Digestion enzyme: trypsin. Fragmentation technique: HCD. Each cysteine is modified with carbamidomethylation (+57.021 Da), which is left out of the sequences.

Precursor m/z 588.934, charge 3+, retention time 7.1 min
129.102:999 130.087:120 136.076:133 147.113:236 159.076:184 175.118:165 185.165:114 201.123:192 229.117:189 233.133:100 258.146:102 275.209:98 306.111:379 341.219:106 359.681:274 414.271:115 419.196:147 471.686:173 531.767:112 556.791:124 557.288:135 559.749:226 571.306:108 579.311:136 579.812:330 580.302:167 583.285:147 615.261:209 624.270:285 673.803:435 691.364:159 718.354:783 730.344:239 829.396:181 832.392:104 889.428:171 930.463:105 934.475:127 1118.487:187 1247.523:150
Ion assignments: y1 +K 147.11, y2 +K 275.21, y6 718.35, y6++ 359.68, y7 +N 832.39, y8 +G 889.43, y11 +GGD 1118.49, y11++ 559.75, y12 +E 1247.52, y12++ 624.27, y13++ +V 673.80, y14++ +I 730.34, b2 +TG 159.08, b3 +M[Oxidation] 306.11, b4 +I 419.20, y1-H2O 129.10, y1-NH3 130.09, y12-H2O++ 615.26, VE-CO internal 201.12, VE internal 229.12, EK internal 258.15
Interpretation: TGM[Oxidation]IVEGGDGNPGCEKK, high
Mods: oxidation on M3
Formula: C70H117N21O28S2
Calculated mass: 1763.7818 Da
Intensity explained: 68%
Measured neutral mass: 1763.780 Da
Residues the ladder does not order: T1-G2, G7-D9, P12-E15